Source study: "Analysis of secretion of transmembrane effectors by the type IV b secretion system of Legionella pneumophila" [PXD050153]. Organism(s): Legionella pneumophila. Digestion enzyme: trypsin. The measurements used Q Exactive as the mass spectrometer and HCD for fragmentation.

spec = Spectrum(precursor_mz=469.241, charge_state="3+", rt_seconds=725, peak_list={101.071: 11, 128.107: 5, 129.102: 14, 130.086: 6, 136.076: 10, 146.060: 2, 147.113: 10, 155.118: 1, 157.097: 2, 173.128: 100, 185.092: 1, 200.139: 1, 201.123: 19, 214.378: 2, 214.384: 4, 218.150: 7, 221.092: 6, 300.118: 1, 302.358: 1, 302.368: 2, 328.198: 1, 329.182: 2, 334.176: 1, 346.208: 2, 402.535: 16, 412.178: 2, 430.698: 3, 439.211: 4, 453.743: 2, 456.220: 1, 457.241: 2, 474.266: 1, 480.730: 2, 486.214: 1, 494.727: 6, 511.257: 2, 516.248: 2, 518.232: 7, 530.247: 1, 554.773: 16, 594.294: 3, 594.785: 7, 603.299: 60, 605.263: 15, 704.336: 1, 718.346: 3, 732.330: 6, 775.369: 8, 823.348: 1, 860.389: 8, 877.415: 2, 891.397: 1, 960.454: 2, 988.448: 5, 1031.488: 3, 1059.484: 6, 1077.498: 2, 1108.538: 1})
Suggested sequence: TVPSDRFEQQAK (0.85) or TVPSDREFQQAK (0.10)
Modifications: none; Formula: C60H96N18O21; Share of listed intensity explained: 56%; Cleavages seen: 8 of 11; Neutral mass: 1404.701 Da; Residues the ladder does not order: T1-V2, R6-E8
Fragment assignments for the leading candidate: 147.11 (y1); 218.15 (y2); 346.21 (y3); 474.27 (y4); 453.74 (y7^2+); 511.26 (y8^2+); 1108.54 (y9); 554.77 (y9^2+); 402.54 (y10^3+); 201.12 (b2); 594.79 (b10^2+); 129.10 (y1-H2O); 130.09 (y1-NH3); 200.14 (y2-H2O); 328.20 (y3-H2O); 329.18 (y3-NH3); 457.24 (y4-NH3); 594.29 (y10-H2O^2+); 173.13 (a2); 157.10 (internal PS-CO); 185.09 (internal PS); 300.12 (internal PSD); 456.22 (internal PSDR); 732.33 (internal PSDRFE); 101.07 (imm Q)